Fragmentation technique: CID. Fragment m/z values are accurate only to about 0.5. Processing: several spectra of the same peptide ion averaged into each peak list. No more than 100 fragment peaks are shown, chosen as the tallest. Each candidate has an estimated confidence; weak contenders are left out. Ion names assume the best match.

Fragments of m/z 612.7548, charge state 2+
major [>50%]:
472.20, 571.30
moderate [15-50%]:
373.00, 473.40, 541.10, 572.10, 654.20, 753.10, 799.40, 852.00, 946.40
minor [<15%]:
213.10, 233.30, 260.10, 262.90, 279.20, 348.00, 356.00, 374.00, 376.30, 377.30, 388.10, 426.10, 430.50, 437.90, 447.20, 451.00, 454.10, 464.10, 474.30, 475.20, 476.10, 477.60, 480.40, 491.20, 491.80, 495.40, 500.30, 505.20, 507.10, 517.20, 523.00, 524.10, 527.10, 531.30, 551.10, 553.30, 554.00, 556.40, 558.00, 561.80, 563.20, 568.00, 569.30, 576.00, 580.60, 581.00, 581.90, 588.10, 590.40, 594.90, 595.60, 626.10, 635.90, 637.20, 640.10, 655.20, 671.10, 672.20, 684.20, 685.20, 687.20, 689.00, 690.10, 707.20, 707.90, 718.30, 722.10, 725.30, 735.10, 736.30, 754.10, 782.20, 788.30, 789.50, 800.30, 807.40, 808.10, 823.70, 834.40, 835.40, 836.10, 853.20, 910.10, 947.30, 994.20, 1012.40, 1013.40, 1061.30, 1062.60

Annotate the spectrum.
- 213.10: y2 +GH
- 373.00: y3 +C(+57.02)
- 472.20: y4 +V
- 571.30: y5 +V
- 684.20: y6 +L
- 799.40: y7 +D
- 946.40: y8 +M(+15.99)
- 279.20: b2 +YD
- 426.10: b3 +M(+15.99)
- 541.10: b4 +D
- 654.20: b5 +L
- 753.10: b6 +V
- 1012.40: b8 +VC(+57.02)
- 834.40: b7-H2O
- 725.30: a6
- 374.00: y3 isotope
- 473.40: y4 isotope
- 655.20: b5 isotope
- 685.20: y6 isotope
- 754.10: b6 isotope
- 800.30: y7 isotope
- 835.40: b7-H2O isotope
- 947.30: y8 isotope
- 1013.40: b8 isotope

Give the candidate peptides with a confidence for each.
YDM(+15.99)DLVVC(+57.02)GH (99%)

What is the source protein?
Universal stress protein A (uspA, P0AED0), residues 102 to 111.

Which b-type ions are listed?
b2, b3, b4, b5, b6 and b8.

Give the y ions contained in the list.
y2, y3, y4, y5, y6, y7 and y8.

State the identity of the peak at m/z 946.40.
Peak at m/z 946.40, assigned y8: the last 8 residues (MDLVVCGH), charge 1+.